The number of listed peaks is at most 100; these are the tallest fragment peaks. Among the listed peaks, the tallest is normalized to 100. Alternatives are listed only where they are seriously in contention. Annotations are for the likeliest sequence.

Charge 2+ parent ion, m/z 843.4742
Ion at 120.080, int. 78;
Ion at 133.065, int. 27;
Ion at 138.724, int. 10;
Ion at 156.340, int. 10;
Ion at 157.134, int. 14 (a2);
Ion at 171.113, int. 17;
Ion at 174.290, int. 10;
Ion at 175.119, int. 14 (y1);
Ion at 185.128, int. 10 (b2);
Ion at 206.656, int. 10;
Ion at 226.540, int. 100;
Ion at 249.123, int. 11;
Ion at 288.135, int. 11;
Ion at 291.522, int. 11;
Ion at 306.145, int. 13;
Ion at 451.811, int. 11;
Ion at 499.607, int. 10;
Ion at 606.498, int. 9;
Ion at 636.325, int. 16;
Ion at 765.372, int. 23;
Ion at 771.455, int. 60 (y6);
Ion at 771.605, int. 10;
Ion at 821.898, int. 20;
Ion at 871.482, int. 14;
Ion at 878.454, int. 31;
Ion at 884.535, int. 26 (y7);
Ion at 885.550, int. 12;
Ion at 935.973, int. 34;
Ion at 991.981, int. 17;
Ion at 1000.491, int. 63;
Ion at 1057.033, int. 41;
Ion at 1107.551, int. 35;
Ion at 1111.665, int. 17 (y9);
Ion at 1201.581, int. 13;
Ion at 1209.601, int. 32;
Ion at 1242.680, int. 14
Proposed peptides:
  AISTAMNLIPIVWTR (0.90)
Chemical formula: C77H128N20O20S
Share of listed intensity explained: 17%
Source protein: chitin deacetylase (FOMPIDRAFT_51929, S8E7Z5)
Location: 314-328
Residues the ladder does not order: A1-I2, S3-M6, N7-L8, P10-T14

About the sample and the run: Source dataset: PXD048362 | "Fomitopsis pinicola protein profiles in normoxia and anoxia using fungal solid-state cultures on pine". Taxon: Fomitopsis pinicola. The digestion used trypsin. The measurements were made on Orbitrap Exploris 480.